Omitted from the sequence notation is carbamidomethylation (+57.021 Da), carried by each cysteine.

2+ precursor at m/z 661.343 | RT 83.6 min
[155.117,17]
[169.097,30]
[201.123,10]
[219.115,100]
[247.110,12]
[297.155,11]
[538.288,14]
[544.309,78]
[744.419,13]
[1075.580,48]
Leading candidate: M[Oxidation]VPAYSLPQATK
Confidence: fairly confident, 90%
Other possibilities: -
Mods: oxidation on M1
Molecular formula: C59H96N14O18S
Share of listed intensity explained: 95%
Bonds covered: 3 of 11
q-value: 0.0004
From protein: Long-chain-fatty-acid--CoA ligase (fadD1, Q9HYU4)
Position in protein: 175-186
Residues the ladder does not order: M1-V2, P3-Y5, S6-L7, P8-K12
Matched peaks:
[155.117,17] ?
[169.097,30] internal PA
[201.123,10] internal SL
[219.115,100] a2
[247.110,12] b2
[297.155,11] internal PQA
[538.288,14] y10++
[544.309,78] y5
[744.419,13] y7
[1075.580,48] y10

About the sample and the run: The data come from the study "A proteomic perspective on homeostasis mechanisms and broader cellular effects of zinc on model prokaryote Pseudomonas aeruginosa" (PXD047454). Sampled organism(s): Pseudomonas aeruginosa PAO1. Recorded for this sample: material: cells; medium: M9 minimal medium; time: 16 h (mid-log phase). The proteins were cleaved with trypsin. For these measurements the instrument was Q Exactive.